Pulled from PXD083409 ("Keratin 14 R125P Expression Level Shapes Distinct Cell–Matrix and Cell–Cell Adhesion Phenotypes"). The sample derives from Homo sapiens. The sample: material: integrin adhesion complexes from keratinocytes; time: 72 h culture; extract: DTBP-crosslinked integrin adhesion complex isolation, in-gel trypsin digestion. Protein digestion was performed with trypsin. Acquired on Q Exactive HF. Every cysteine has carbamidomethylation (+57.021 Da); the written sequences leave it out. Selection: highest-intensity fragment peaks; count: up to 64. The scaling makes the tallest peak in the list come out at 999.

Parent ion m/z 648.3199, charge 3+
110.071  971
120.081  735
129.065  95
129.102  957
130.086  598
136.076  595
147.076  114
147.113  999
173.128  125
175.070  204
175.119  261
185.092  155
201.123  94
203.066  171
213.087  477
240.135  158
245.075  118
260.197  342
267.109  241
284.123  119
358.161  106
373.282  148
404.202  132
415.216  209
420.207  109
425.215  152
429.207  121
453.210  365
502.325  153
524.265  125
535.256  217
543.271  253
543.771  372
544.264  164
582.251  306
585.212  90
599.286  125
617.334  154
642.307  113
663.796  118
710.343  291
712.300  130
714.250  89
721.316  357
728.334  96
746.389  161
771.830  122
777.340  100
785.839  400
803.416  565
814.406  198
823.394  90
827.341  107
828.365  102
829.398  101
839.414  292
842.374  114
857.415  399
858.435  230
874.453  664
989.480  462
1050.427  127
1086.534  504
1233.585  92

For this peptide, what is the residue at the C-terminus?
Lysine (K).

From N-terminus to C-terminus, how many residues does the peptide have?
17 amino acid residues.

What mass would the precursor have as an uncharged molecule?
That works out to 1941.938 Da: (m/z − 1.00728) × 3.

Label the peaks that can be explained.
ion	m/z
y(1)	147.11
y(2)	260.20
y(3)	373.28
y(4)	502.33
y(6)	746.39
y(7)	803.42
y(8)	874.45
y(9)	989.48
y(10)	1086.53
y(10)++	543.77
y(11)	1233.59
y(14)++	814.41
y(14)+++	543.27
b(2)	203.07
b(4)	453.21
b(5)	582.25
b(6)	710.34
b(7)	857.42
b(7)++	429.21
b(9)++	535.26
b(11)++	599.29
b(12)++	663.80
b(13)++	721.32
b(14)++	785.84
b(15)++	842.37
y(1)-H2O	129.10
y(1)-NH3	130.09
b(7)-H2O	839.41
b(7)-H2O++	420.21
a(2)	175.07
a(4)	425.22
prec-H2O+++	642.31
int AG	129.07
int SL-CO	173.13
int PD-CO	185.09
int SL	201.12
int PD	213.09
int ED	245.08
int HE	267.11
int PDA	284.12
int DEL	358.16
int PDAGED	585.21
Imm-H	110.07
Imm-F	120.08

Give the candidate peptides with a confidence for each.
1. DSLHEKFPDAGEDELLK: 99%